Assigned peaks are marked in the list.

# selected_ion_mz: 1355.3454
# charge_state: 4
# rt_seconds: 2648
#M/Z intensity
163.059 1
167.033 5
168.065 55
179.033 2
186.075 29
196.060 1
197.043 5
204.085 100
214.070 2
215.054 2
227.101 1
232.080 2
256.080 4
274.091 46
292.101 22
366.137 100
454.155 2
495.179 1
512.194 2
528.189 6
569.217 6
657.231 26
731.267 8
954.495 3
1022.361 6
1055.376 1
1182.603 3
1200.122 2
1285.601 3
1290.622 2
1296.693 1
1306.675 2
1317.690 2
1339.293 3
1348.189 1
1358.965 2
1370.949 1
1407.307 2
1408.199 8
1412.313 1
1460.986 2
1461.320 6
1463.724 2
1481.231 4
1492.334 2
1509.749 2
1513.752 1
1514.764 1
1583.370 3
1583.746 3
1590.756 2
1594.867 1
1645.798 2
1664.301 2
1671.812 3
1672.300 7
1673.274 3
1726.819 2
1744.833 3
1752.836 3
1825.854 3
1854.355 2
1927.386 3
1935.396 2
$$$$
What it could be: no confident match
Measured neutral mass: 5417.352 Da

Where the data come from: Proteins were digested with trypsin. Precursors were fragmented using HCD.